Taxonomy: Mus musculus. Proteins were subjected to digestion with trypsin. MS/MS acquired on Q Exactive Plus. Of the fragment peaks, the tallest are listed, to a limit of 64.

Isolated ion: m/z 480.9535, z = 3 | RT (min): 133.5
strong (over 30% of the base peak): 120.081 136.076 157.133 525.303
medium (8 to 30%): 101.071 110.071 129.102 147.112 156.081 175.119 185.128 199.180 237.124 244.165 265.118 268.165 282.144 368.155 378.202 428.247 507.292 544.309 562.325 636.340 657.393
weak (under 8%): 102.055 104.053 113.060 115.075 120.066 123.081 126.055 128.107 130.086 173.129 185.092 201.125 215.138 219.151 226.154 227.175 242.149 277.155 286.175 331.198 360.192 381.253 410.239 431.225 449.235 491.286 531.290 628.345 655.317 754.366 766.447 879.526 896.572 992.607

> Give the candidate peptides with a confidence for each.
ALTYLLLQPPSPK [very high, 99%]

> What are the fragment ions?
101.071 = immonium Q, 129.102 = y1-H2O, 130.086 = y1-NH3, 136.076 = immonium Y, 147.112 = y1, 157.133 = a2, 185.092 = int(PS), 185.128 = b2, 199.180 = int(LL-CO), 215.138 = int(LT), 226.154 = y2-H2O, 227.175 = int(LL), 237.124 = int(TY-CO), 242.149 = int(LQ), 244.165 = y2, 265.118 = int(TY), 268.165 = b3-H2O, 277.155 = int(YL), 282.144 = int(PPS), 286.175 = b3, 331.198 = y3, 360.192 = int(LTY-H2O), 378.202 = int(LTY), 410.239 = y4-H2O, 428.247 = y4, 431.225 = b4-H2O, 449.235 = b4, 491.286 = int(LTYL), 507.292 = y5-H2O, 525.303 = y5, 544.309 = b5-H2O, 562.325 = b5, 636.340 = y6-NH3, 657.393 = b6-H2O, 766.447 = y7, 879.526 = y8, 992.607 = y9